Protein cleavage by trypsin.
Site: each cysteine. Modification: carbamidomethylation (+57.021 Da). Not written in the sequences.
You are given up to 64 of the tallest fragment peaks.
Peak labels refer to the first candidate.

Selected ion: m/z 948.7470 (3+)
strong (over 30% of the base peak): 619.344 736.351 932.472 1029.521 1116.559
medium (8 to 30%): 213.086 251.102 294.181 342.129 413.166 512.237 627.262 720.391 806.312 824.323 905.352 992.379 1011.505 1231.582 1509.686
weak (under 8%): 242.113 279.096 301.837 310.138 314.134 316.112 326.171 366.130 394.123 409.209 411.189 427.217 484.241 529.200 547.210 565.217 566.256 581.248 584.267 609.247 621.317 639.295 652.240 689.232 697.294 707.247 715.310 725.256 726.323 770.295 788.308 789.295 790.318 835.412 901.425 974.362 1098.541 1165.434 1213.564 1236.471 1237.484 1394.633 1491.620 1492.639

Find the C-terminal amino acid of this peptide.
K, that is, lysine.

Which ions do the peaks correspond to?
294.181 → y2+ +FK
409.209 → y3+ +D
619.344 → y5+ +PL
720.391 → y6+ +T
835.412 → y7+ +D
932.472 → y8+ +P
1029.521 → y9+ +P
1116.559 → y10+ +S
1231.582 → y11+ +D
1394.633 → y12+ +Y
1509.686 → y13+ +D
565.217 → b6+
725.256 → b7+ +C
824.323 → b8+ +V
1165.434 → b11+ +PDE
1236.471 → b12+ +A
1011.505 → y9-H2O+
1098.541 → y10-H2O+
1213.564 → y11-H2O+
1492.639 → y13-NH3+
242.113 → b3-H2O+
547.210 → b6-H2O+
707.247 → b7-H2O+
806.312 → b8-H2O+
213.086 → int. PD
251.102 → int. DY-CO
279.096 → int. DY
310.138 → int. PPD
314.134 → int. PDT
316.112 → int. DEA
326.171 → int. PLD
342.129 → int. PDE
366.130 → int. YDS
394.123 → int. DYD
411.189 → int. PPDT
413.166 → int. PDEA
427.217 → int. DTPL
512.237 → int. PDEAV
627.262 → int. PDEAVD
639.295 → int. PDTPLD
1237.484 → b12+ iso1

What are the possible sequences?
ATSSSMCVPDEAVDYDSPPDTPLDFK
Confidence: secure

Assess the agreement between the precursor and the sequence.
Computed m/z 948.7457, giving +1.3 ppm error.